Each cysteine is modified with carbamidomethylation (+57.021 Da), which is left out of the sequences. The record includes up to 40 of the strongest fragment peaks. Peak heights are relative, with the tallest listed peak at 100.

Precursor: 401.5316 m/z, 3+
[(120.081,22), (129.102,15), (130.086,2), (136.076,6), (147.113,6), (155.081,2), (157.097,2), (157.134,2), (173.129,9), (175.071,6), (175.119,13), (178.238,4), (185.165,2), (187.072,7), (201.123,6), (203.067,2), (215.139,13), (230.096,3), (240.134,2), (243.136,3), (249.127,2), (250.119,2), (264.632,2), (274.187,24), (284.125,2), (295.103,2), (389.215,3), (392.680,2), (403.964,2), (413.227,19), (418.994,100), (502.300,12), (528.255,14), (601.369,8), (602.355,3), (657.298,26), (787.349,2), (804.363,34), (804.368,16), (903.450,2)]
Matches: {"IEGVFEDHTR": 0.99}
Formula: C52H79N15O18
Theoretical neutral mass: 1201.5728 Da
Matched intensity: 37%
Bond coverage: 7 of 9
Precursor neutral mass: 1201.573 Da
Residues whose order the peaks leave open: I1-E2, H8-T9
Matched peaks: 120.081 (F immonium) | 175.119 (y1) | 215.139 (a2) | 243.136 (b2) | 264.632 (y4^2+) | 413.227 (y3) | 528.255 (y4) | 657.298 (y5) | 787.349 (y6-NH3) | 804.363 (y6) | 903.450 (y7)

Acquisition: The study covers Spodoptera frugiperda and Trichoplusia ni. Conditions of this sample: strain: High Five; material: cells; extract: tryptic peptides, high pH reversed-phase prefractionated; method: MaxQuant Andromeda peak list, HCD FTMS. Digest: trypsin. Note that fragments of known charge are reported as if singly charged.